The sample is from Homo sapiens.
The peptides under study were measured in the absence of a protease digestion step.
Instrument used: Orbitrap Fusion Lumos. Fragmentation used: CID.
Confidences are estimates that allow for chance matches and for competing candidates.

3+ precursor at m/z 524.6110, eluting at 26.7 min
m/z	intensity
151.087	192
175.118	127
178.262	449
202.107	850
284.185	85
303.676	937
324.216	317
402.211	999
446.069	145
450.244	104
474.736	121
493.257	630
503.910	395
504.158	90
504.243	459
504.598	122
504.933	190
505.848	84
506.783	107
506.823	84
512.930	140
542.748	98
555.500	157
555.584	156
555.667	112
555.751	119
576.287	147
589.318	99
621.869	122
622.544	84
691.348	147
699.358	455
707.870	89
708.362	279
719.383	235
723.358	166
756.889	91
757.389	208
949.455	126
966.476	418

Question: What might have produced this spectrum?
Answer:
1. RYQQFKDFQRR (99%)

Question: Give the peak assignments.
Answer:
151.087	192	?
175.118	127	y1
178.262	449	?
202.107	850	?
284.185	85	?
303.676	937	y4++
324.216	317	?
402.211	999	?
446.069	145	?
450.244	104	?
474.736	121	b7-H2O++
493.257	630	?
503.910	395	?
504.158	90	?
504.243	459	?
504.598	122	?
504.933	190	?
505.848	84	?
506.783	107	?
506.823	84	?
512.930	140	?
542.748	98	?
555.500	157	?
555.584	156	?
555.667	112	?
555.751	119	?
576.287	147	b4
589.318	99	y4-NH3
621.869	122	?
622.544	84	?
691.348	147	?
699.358	455	b10++
707.870	89	?
708.362	279	y10++
719.383	235	?
723.358	166	b5
756.889	91	?
757.389	208	?
949.455	126	b7-NH3
966.476	418	b7

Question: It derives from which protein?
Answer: ATP-dependent RNA helicase DDX39A (DDX39A, O00148), residues 328 to 338 (not unique: other genes encoding it, 1).

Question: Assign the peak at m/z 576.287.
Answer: What appears at m/z 576.287 is b4, namely the first 4 residues (RYQQ), charge 1+.

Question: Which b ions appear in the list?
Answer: b4, b5, b7 and b10.

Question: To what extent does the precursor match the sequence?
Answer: Since the calculated m/z is 524.6112, the error works out to -0.3 ppm.